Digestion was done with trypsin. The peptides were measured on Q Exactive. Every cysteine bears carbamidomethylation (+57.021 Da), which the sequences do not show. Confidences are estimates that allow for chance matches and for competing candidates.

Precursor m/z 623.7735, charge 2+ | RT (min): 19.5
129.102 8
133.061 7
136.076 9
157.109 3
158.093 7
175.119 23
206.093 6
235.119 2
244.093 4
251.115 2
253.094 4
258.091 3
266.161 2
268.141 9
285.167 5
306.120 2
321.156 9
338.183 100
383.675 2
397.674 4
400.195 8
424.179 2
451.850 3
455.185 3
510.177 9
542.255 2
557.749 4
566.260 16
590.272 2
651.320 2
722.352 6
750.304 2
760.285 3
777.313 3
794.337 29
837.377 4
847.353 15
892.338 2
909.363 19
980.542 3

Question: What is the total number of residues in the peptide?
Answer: It contains 9 residues.

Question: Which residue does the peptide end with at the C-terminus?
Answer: It is arginine (R).

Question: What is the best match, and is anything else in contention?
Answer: DQRPCHDYR
Confidence: very strong, 99%

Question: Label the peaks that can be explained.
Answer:
- 338.183: y2
- 794.337: b6
- 175.119: y1
- 909.363: b7
- 566.260: y8^2
- 847.353: y6
- 136.076: immonium Y
- 321.156: y2-NH3
- 510.177: internal PCHD
- 400.195: b3
- 158.093: y1-NH3
- 285.167: internal QR
- 244.093: b2
- 557.749: y8-NH3^2
- 253.094: internal HD
- 397.674: b6^2
- 777.313: b6-NH3
- 455.185: b7^2
- 157.109: y1-H2O
- 258.091: internal PC
- 590.272: y4
- 750.304: y5
- 424.179: y6^2
- 892.338: b7-NH3
- 542.255: internal QRPC

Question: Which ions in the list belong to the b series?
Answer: b2, b3, b6 and b7.

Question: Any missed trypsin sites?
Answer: None.

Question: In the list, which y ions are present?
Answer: y1, y2, y4, y5, y6 and y8.

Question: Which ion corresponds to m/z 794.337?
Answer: Identity of m/z 794.337: b6 - the first 6 residues (DQRPCH), charge 1+.